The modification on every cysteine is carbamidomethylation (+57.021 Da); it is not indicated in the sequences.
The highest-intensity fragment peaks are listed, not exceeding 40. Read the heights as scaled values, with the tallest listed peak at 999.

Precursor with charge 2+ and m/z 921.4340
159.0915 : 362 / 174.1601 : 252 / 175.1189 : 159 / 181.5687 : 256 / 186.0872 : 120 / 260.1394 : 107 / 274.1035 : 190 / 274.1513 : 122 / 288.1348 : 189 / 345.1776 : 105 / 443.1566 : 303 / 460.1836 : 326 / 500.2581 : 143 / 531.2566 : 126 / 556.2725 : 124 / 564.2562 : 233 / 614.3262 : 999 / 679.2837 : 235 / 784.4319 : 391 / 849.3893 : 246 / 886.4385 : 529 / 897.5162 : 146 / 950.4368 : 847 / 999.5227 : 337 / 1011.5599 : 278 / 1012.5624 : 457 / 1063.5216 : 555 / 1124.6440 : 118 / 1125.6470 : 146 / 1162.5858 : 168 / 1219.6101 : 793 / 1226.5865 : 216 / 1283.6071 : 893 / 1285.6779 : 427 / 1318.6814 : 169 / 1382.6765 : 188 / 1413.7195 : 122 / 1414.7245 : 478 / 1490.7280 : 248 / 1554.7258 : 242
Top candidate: WTGDVGYITK[+42.0106]DQM[+15.9949]NR - very high
Elemental formula: C79H120N22O27S; Monoisotopic mass: 1840.8414 Da; Precursor mass error: +6.5 ppm; Intensity explained: 60%; Bonds covered: 10 of 14; From protein: Plasma membrane-associated coenzyme Q6 reductase PGA3 (PGA3, Q12746); Protein positions: 250-264; Measured neutral mass: 1840.853 Da; Order not shown by the fragments: W1-T2, G3-D4, Q12-N14
Peak labels:
159.0915 : 362 <imm(W)> / 174.1601 : 252 <?> / 175.1189 : 159 <y1> / 181.5687 : 256 <?> / 186.0872 : 120 <?> / 260.1394 : 107 <a2> / 274.1035 : 190 <internal TGD> / 274.1513 : 122 <?> / 288.1348 : 189 <b2> / 345.1776 : 105 <?> / 443.1566 : 303 <?> / 460.1836 : 326 <b4> / 500.2581 : 143 <y4-CH4SO> / 531.2566 : 126 <?> / 556.2725 : 124 <?> / 564.2562 : 233 <y4> / 614.3262 : 999 <?> / 679.2837 : 235 <y5> / 784.4319 : 391 <?> / 849.3893 : 246 <y6> / 886.4385 : 529 <y7-CH4SO> / 897.5162 : 146 <?> / 950.4368 : 847 <y7> / 999.5227 : 337 <y8-CH4SO> / 1011.5599 : 278 <?> / 1012.5624 : 457 <?> / 1063.5216 : 555 <y8> / 1124.6440 : 118 <?> / 1125.6470 : 146 <?> / 1162.5858 : 168 <y9-CH4SO> / 1219.6101 : 793 <y10-CH4SO> / 1226.5865 : 216 <y9> / 1283.6071 : 893 <y10> / 1285.6779 : 427 <?> / 1318.6814 : 169 <y11-CH4SO> / 1382.6765 : 188 <y11> / 1413.7195 : 122 <?> / 1414.7245 : 478 <?> / 1490.7280 : 248 <y13-CH4SO> / 1554.7258 : 242 <y13>

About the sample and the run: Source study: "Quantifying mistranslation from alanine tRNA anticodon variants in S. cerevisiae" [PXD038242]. Sample: Saccharomyces cerevisiae. The enzyme used for digestion was trypsin. MS/MS on Orbitrap Eclipse, fragmentation by HCD.